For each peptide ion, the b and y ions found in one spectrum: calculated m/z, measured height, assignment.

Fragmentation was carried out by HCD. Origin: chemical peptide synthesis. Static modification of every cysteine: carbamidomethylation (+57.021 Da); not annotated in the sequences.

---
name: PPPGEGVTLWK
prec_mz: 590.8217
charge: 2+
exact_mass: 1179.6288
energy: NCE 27
mz: [147.113, 195.113, 333.192, 349.187, 446.276, 478.230, 493.769, 542.295, 547.324, 634.320, 646.392, 703.414, 735.367, 832.456, 848.451, 889.478, 986.531, 1034.531, 1083.583]
h: [6, 7, 6, 1, 1, 2, 24, 100, 1, 2, 1, 2, 2, 1, 6, 4, 28, 2, 7]
ion: ["y_1", "b_2", "y_2", "b_4", "y_3", "b_5", "y_9^2+", "y_10^2+", "y_4", "b_7", "y_5", "y_6", "b_8", "y_7", "b_9", "y_8", "y_9", "b_10", "y_10"]

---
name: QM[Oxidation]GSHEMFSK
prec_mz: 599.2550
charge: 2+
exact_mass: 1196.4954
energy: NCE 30
mz: [147.113, 234.145, 381.213, 461.708, 512.254, 641.296, 778.355, 922.409]
h: [74, 83, 48, 12, 32, 31, 30, 100]
ion: ["y_1", "y_2", "y_3", "y_8^2+", "y_4", "y_5", "y_6", "y_8"]

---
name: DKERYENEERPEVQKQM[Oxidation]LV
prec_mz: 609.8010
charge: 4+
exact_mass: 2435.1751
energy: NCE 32
mz: [118.086, 231.170, 244.129, 265.140, 346.672, 373.172, 378.206, 411.193, 450.541, 468.215, 501.261, 506.264, 525.906, 529.273, 558.929, 601.615, 622.345, 644.313, 675.308, 686.866, 687.000, 688.677, 692.336, 731.692, 736.011, 751.388, 762.418, 773.706, 774.390, 788.355, 808.409, 821.379, 837.890, 901.919, 965.966]
h: [43, 51, 23, 13, 8, 9, 15, 41, 12, 18, 2, 5, 21, 38, 10, 14, 3, 15, 23, 20, 30, 19, 7, 100, 23, 12, 5, 4, 13, 21, 14, 10, 21, 32, 15]
ion: ["y_1", "y_2", "b_2", "b_4^2+", "b_5^2+", "b_3", "y_3", "b_6^2+", "b_10^3+", "b_7^2+", "y_12^3+", "y_4", "b_12^3+", "b_4", "b_13^3+", "b_14^3+", "y_10^2+", "b_15^3+", "b_10^2+", "y_11^2+", "b_16^3+", "y_16^3+", "b_5", "y_17^3+", "b_17^3+", "y_12^2+", "y_6", "b_18^3+", "y_18^3+", "b_12^2+", "y_13^2+", "b_6", "b_13^2+", "b_14^2+", "b_15^2+"]

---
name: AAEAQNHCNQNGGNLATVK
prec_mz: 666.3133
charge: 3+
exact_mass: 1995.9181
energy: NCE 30
mz: [143.081, 147.113, 246.181, 272.124, 343.161, 347.229, 418.266, 471.220, 498.701, 531.350, 562.731, 619.752, 645.393, 706.839, 759.436, 763.860, 827.889, 863.408, 873.479, 927.929, 963.448, 996.395, 1275.611]
h: [100, 30, 15, 50, 14, 25, 24, 4, 13, 9, 18, 5, 6, 23, 63, 27, 15, 55, 50, 51, 12, 10, 8]
ion: ["b_2", "y_1", "y_2", "b_3", "b_4", "y_3", "y_4", "b_5", "b_9^2+", "y_5", "b_10^2+", "b_11^2+", "y_6", "y_13^2+", "y_8", "y_14^2+", "y_15^2+", "y_16^2+", "y_9", "y_17^2+", "y_18^2+", "b_9", "y_12"]

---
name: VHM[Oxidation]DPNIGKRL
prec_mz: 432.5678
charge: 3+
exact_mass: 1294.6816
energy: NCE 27
mz: [237.135, 237.163, 250.102, 288.203, 293.705, 298.628, 350.727, 355.650, 384.170, 399.253, 412.192, 416.298, 456.767, 473.319, 499.197, 530.284, 586.404, 596.250, 598.814, 700.446, 710.293, 797.499, 912.526]
h: [31, 4, 2, 3, 7, 2, 2, 7, 4, 100, 1, 6, 5, 66, 41, 32, 20, 3, 12, 7, 24, 8, 1]
ion: ["b_2", "y_4^2+", "b_4^2+", "y_2", "y_5^2+", "b_5^2+", "y_6^2+", "b_6^2+", "b_3", "y_7^2+", "b_7^2+", "y_3", "y_8^2+", "y_4", "b_4", "y_9^2+", "y_5", "b_5", "y_10^2+", "y_6", "b_6", "y_7", "y_8"]

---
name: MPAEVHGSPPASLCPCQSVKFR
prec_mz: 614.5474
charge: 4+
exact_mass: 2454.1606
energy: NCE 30
mz: [175.119, 229.101, 300.138, 318.695, 322.187, 333.157, 361.668, 382.724, 405.184, 429.180, 450.282, 453.711, 462.740, 502.237, 511.266, 517.259, 528.249, 537.755, 549.351, 549.610, 581.271, 591.281, 636.383, 637.814, 643.314, 647.823, 665.308, 691.339, 717.829, 719.351, 726.858, 743.030, 764.441, 775.381, 775.384, 809.361, 823.911, 867.427, 895.937, 924.472, 964.467, 1021.525, 1181.555]
h: [14, 3, 3, 2, 7, 3, 5, 3, 17, 3, 9, 6, 6, 3, 65, 12, 5, 6, 6, 98, 14, 42, 18, 3, 6, 10, 5, 21, 3, 4, 15, 13, 13, 100, 100, 21, 43, 4, 10, 7, 8, 61, 12]
ion: ["y_1", "b_2", "b_3", "y_5^2+", "y_2", "b_6^2+", "b_7^2+", "y_6^2+", "b_8^2+", "b_4", "y_3", "b_9^2+", "y_7^2+", "b_10^2+", "y_8^2+", "y_13^3+", "b_5", "b_11^2+", "y_4", "y_14^3+", "b_12^2+", "y_9^2+", "y_5", "b_13^2+", "y_17^3+", "y_10^2+", "b_6", "y_11^2+", "b_14^2+", "y_19^3+", "y_12^2+", "y_20^3+", "y_6", "y_21^3+", "y_13^2+", "b_8", "y_14^2+", "y_15^2+", "y_16^2+", "y_7", "y_17^2+", "y_8", "y_9"]

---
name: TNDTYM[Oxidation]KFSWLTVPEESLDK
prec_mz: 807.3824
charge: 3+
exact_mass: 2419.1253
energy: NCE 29
mz: [147.113, 216.098, 262.140, 331.125, 375.224, 409.201, 432.173, 458.735, 462.256, 552.737, 591.298, 595.236, 645.777, 702.319, 720.341, 742.271, 752.842, 817.394, 870.366, 913.456, 916.462, 994.987, 1017.510, 1103.025, 1104.467, 1130.594, 1290.546, 1316.673]
h: [4, 9, 2, 6, 2, 23, 4, 2, 5, 2, 6, 2, 4, 2, 4, 2, 3, 100, 1, 1, 12, 1, 32, 2, 8, 8, 4, 2]
ion: ["y_1", "b_2", "y_2", "b_3", "y_3", "y_7^2+", "b_4", "y_8^2+", "y_4", "b_9^2+", "y_5", "b_5", "b_10^2+", "b_11^2+", "y_6", "b_6", "b_12^2+", "y_7", "b_7", "y_15^2+", "y_8", "y_16^2+", "y_9", "y_18^2+", "b_9", "y_10", "b_10", "y_11"]

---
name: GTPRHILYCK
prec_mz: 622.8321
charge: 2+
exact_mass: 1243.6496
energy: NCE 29
mz: [147.113, 307.143, 388.232, 469.764, 470.207, 543.797, 549.779, 583.291, 662.373, 775.457, 938.521]
h: [26, 100, 9, 12, 41, 27, 29, 11, 38, 49, 59]
ion: ["y_1", "y_2", "b_7^2+", "b_8^2+", "y_3", "y_8^2+", "b_9^2+", "y_4", "b_6", "b_7", "b_8"]